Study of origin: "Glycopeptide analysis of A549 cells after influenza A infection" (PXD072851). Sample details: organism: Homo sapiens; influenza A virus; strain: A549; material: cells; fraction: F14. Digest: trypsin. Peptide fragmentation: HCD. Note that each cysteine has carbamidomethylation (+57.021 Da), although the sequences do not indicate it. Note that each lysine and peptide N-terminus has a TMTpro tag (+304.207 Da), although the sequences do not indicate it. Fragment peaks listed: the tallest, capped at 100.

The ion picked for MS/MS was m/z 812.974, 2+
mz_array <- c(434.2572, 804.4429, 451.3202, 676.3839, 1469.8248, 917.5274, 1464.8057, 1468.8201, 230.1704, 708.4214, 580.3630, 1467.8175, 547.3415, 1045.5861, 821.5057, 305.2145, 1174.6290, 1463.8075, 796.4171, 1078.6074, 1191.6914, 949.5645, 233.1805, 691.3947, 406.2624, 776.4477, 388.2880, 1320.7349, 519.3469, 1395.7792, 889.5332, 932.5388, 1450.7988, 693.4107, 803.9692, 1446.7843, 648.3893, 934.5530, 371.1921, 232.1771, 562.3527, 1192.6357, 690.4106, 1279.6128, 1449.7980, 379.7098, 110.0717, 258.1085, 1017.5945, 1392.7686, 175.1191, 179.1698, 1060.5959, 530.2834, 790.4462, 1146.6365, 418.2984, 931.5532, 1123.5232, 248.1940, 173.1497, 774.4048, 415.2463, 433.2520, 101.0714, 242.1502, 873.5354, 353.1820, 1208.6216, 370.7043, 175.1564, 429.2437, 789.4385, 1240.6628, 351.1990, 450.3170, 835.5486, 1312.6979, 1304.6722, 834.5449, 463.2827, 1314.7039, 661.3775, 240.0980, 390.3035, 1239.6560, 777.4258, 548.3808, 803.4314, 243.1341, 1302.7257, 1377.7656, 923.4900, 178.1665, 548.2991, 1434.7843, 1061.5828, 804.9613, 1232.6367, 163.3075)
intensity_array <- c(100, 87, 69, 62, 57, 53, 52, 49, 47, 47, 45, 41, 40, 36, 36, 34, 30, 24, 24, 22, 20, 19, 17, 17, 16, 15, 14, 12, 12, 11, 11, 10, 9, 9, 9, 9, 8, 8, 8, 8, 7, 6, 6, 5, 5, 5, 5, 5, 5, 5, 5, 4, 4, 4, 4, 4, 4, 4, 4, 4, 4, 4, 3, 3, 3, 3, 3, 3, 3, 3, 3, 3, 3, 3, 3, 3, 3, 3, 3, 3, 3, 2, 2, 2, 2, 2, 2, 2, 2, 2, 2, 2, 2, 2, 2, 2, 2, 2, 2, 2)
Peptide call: EIEQLQEK 99%
Modified residues: only the fixed ones | Formula: C59[13C]14H123N13[15N]4O23 | Calculated monoisotopic mass: 1623.9329 Da | Explained intensity: 61% | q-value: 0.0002 | From protein: Protein MIS12 homolog (MIS12, Q9H081) | Species: Homo sapiens | Measured neutral mass: 1623.933 Da | Order taken from the database: none
Peak assignments: 101.0714 (Imm-Q) | 240.0980 (internal EQ-H2O) | 242.1502 (internal QL) | 243.1341 (internal IE) | 258.1085 (internal EQ) | 305.2145 (intact tag) | 353.1820 (internal IEQ-H2O) | 371.1921 (internal IEQ) | 406.2624 (a1) | 434.2572 (b1) | 451.3202 (y1) | 519.3469 (a2) | 547.3415 (b2) | 562.3527 (y2-H2O) | 580.3630 (y2) | 648.3893 (a3) | 676.3839 (b3) | 690.4106 (y3-H2O) | 691.3947 (y3-NH3) | 708.4214 (y3) | 776.4477 (a4) | 803.9692 (p-H2O²⁺) | 804.4429 (b4) | 821.5057 (y4) | 889.5332 (a5) | 917.5274 (b5) | 931.5532 (y5-H2O) | 932.5388 (y5-NH3) | 949.5645 (y5) | 1017.5945 (a6) | 1045.5861 (b6) | 1060.5959 (y6-H2O) | 1061.5828 (y6-NH3) | 1078.6074 (y6) | 1146.6365 (a7) | 1174.6290 (b7) | 1191.6914 (y7)